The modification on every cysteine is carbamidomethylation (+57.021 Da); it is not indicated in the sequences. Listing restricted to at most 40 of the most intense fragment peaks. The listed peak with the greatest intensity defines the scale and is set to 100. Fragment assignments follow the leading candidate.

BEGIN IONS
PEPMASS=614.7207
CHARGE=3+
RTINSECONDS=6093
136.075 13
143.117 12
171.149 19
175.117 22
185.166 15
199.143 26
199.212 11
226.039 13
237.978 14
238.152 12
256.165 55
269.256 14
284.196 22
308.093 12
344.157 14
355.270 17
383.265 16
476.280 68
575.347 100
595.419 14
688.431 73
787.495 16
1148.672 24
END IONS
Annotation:
Imm-Y 136.08
a2 171.15
y1 175.12
b2 199.14
b3-H2O 238.15
b3 256.17
internal GLL 284.20
internal VGLL 383.27
y4 476.28
y5 575.35
y6 688.43
y7 787.50
y10 1148.67
Best candidate: VVGLLVLPYTVLVTLSR (confident)
Formula: C88H152N20O22
Error: +0.7 ppm
Cleavages seen: 8 of 16
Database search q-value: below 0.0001
Protein match: ACB domain-containing protein (PTTT1_LOCUS22895, A0A8J9S949)
Position in protein: 250-266
Taxon: Phaeodactylum tricornutum
Measured neutral mass: 1841.140 Da

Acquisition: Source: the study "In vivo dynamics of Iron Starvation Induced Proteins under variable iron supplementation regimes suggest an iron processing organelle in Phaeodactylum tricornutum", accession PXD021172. This sample is of Phaeodactylum tricornutum origin. The peptides result from digestion with trypsin. For these measurements the instrument was Q Exactive Plus.